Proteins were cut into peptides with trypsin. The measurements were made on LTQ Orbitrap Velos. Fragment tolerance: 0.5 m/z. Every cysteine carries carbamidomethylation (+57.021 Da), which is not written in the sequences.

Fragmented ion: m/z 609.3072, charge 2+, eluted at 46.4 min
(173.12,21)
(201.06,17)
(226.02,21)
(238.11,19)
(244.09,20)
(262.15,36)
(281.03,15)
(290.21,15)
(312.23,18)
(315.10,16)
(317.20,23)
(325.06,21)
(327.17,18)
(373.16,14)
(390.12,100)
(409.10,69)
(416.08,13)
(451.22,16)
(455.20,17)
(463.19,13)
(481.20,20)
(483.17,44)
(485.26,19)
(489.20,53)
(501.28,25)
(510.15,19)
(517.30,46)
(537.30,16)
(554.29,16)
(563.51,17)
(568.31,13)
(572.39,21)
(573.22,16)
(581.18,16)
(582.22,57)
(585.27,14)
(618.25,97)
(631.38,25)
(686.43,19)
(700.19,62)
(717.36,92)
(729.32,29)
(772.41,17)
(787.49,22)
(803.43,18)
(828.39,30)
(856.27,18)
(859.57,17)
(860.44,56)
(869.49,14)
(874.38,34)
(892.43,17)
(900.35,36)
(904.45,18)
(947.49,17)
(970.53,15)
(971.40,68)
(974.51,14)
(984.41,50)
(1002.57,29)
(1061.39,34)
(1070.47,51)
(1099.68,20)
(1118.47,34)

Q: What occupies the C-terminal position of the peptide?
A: Lysine [K].

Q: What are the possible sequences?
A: VGGGSE[+14.0157]VEVNEK
Est. probability: 90%

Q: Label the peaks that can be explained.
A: 373.16 y3-NH3, 390.12 y3, 483.17 b6-H2O, 489.20 y4, 501.28 b6, 582.22 b7-H2O, 618.25 y5, 717.36 y6, 729.32 b8, 828.39 b9, 860.44 y7, 947.49 y8, 1061.39 y10, 1118.47 y11

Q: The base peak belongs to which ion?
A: The ion y3 accounts for m/z 390.12: the last 3 residues (NEK), charge 1+.

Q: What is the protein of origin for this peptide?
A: Chaperonin HSP60, mitochondrial (CGC20_28895, A0A3Q8IVZ2), residues 391 to 402.